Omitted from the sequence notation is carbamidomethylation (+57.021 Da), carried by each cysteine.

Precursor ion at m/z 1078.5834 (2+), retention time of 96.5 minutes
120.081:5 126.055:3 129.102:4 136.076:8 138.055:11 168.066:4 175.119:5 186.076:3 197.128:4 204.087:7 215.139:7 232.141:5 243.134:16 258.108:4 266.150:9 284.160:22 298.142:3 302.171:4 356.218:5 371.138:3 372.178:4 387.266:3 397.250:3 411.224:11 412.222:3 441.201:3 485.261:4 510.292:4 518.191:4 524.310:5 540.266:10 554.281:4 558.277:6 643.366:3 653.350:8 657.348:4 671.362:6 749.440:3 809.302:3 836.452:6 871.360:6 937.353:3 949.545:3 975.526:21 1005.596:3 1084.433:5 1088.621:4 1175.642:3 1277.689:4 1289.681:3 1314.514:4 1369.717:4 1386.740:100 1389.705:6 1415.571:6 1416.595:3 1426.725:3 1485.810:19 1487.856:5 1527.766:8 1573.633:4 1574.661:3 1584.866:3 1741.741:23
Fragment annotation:
  175.12 y1 +R
  975.53 y8
  1088.62 y9 +L
  1175.64 y10 +S
  1289.68 y11 +N
  1386.74 y12 +P
  1485.81 y13 +V
  1584.87 y14 +V
  836.45 y15(2+) +S
  243.13 b2 +IE
  356.22 b3 +L
  485.26 b4 +E
  671.36 b6 +SV
  1369.72 y12-NH3
  554.28 b5-H2O
  653.35 b6-H2O
  215.14 a2
  643.37 a6
  197.13 internal VP
  372.18 internal ELE
  412.22 internal PNSL
  120.08 imm(F)
Best hit: IELESVVPNSLPETFINVR [very high]
Elemental formula: C97H158N24O31; Source protein: Complement component c3b, tandem duplicate 1 (LOC127354096, A0A8C4GSL5); Precursor neutral mass: 2155.152 Da; Residues the ladder does not order: I1-E2, P12-V18

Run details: The sample comes from Dicentrarchus labrax. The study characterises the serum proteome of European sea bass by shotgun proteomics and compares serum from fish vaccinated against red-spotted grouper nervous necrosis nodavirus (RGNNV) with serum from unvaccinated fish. Recorded for this sample: material: blood serum. Proteolytic enzyme: trypsin. Instrument for these spectra: Orbitrap Exploris 480.